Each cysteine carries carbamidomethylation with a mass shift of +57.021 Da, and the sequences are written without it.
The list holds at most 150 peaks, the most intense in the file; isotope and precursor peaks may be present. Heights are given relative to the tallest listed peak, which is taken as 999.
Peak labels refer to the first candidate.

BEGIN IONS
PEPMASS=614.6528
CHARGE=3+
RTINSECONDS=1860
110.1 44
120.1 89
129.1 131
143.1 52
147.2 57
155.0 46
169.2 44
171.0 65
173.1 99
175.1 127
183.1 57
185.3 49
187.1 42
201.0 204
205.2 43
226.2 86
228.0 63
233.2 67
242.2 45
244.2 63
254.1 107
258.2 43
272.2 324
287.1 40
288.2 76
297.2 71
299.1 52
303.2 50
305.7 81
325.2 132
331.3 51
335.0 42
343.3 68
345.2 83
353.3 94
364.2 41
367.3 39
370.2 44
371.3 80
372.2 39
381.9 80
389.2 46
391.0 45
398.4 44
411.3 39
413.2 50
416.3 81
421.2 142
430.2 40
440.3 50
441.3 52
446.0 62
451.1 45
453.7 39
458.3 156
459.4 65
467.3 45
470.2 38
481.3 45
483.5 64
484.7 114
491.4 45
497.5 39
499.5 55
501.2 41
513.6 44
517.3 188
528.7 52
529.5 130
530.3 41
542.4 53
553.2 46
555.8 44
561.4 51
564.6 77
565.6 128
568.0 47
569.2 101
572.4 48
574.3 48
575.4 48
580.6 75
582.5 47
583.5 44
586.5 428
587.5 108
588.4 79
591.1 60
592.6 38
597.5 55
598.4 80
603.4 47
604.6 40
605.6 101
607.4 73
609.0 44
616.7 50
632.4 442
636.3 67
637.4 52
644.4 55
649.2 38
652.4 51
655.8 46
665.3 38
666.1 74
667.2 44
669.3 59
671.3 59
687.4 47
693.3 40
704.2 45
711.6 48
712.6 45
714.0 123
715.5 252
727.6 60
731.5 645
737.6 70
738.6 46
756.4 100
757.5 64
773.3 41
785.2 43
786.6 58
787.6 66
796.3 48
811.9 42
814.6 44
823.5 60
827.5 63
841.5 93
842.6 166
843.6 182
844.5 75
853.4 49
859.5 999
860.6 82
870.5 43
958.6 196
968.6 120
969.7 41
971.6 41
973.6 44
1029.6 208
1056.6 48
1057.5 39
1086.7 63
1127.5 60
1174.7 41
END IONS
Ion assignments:
y(1) +R	175.1
y(2) +L	288.2
y(4) +GL	458.3
y(5) +A	529.5
y(6) +G	586.5
y(7) +E	715.5
y(8) +A	786.6
y(9) +G	843.6
y(11) +GE	1029.6
y(12) +G	1086.7
b(2) +KL	242.2
b(6)	598.4
b(8) +AS	756.4
b(10) +GG	870.5
b(12) +EG	1056.6
b(4)-NH3	353.3
y(4) isotope	459.4
y(5) isotope	530.3
b(8) isotope	757.5
y(9) isotope	844.5
b(12) isotope	1057.5
Likeliest peptide: KLGANNASGGEGAEGAGLLR, probability 99%
Calculated monoisotopic mass: 1840.9391 Da; Precursor mass error: -1.4 ppm; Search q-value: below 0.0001; Organism: Toxoplasma gondii; Precursor neutral mass: 1840.937 Da; Order taken from the database: K1-L2, G3-N6, A7-S8, G17-L18

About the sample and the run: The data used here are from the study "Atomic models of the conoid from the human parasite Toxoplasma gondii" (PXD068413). The sample originates from Toxoplasma gondii. The digestion used trypsin. Acquired on Orbitrap Eclipse. Fragment m/z values are accurate only to about 0.5.